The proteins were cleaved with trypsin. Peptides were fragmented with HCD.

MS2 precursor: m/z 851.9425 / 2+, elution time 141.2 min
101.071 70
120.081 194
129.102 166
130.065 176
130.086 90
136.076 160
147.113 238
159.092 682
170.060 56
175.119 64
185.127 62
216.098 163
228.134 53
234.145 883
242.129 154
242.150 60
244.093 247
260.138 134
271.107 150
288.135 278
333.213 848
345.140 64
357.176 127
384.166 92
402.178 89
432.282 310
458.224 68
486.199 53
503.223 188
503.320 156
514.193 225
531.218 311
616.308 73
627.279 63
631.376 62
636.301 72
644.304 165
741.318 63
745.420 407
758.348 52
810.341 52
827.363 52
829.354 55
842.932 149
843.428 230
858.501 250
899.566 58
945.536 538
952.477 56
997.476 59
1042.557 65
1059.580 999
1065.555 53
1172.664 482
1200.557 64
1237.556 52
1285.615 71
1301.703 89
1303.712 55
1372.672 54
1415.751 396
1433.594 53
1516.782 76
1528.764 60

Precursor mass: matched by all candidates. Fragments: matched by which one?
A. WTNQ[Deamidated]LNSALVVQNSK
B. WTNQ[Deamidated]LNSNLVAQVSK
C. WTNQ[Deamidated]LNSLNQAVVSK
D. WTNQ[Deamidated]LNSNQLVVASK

C, WTNQ[Deamidated]LNSLNQAVVSK. Ion matches (b and y): 14 for A, 16 for B, 20 for C and 16 for D.

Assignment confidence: firm, 99%
Peak assignments: 147.113 [y1], 234.145 [y2], 333.213 [y3], 432.282 [y4], 503.320 [y5], 631.376 [y6], 745.420 [y7], 858.501 [y8], 945.536 [y9], 1059.580 [y10], 1172.664 [y11], 1301.703 [y12], 1415.751 [y13], 1516.782 [y14], 288.135 [b2], 402.178 [b3], 531.218 [b4], 644.304 [b5], 758.348 [b6], 1200.557 [b10], 129.102 [y1-H2O], 130.086 [y1-NH3], 1042.557 [y10-NH3], 384.166 [b3-H2O], 514.193 [b4-NH3], 627.279 [b5-NH3], 741.318 [b6-NH3], 827.363 [b7-H2O], 260.138 [a2], 503.223 [a4], 616.308 [a5], 842.932 [prec-H2O^2], 843.428 [prec-NH3^2], 216.098 [internal TN], 228.134 [internal LN], 244.093 [internal NQ[Deamidated]], 345.140 [internal TNQ[Deamidated]], 357.176 [internal NQ[Deamidated]L], 458.224 [internal TNQ[Deamidated]L], 101.071 [Imm-Q], 159.092 [Imm-W]